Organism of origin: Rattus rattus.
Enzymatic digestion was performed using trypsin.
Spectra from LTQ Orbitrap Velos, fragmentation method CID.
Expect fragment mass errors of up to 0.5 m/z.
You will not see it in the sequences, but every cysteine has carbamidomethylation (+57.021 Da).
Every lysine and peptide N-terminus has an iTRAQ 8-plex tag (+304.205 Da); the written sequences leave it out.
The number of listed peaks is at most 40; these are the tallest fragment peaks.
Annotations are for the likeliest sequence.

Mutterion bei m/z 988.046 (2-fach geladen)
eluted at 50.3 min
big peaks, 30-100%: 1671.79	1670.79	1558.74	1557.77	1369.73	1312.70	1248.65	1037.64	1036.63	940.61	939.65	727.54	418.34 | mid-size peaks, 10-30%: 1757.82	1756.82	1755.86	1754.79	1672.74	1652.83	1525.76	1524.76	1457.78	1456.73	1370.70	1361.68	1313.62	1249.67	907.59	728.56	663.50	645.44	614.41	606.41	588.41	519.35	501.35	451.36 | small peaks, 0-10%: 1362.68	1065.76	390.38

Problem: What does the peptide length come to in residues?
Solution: Its length is 12 residues.

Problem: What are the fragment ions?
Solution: 451.36 y1, 614.41 y2, 727.54 y3, 939.65 y5, 1312.70 y8, 1369.73 y9, 1456.73 y10, 1557.77 y11, 418.34 b1, 519.35 b2, 606.41 b3, 663.50 b4, 907.59 b6, 1036.63 b7, 1248.65 b9, 1361.68 b10, 1524.76 b11, 501.35 b2-H2O, 588.41 b3-H2O, 645.44 b4-H2O, 390.38 a1, 728.56 y3 isotope, 940.61 y5 isotope, 1037.64 b7 isotope, 1249.67 b9 isotope, 1313.62 y8 isotope, 1362.68 b10 isotope, 1370.70 y9 isotope, 1457.78 y10 isotope, 1525.76 b11 isotope, 1558.74 y11 isotope

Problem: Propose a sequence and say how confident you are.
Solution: ITSGPFEPDLYK
P(correct): 0.99

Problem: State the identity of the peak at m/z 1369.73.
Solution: m/z: 1369.73 | Ion: y9 | Description: the last 9 residues (GPFEPDLYK), charge 1+

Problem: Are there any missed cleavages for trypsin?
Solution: None present.

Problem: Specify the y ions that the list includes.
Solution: y1, y2, y3, y5, y8, y9, y10 and y11.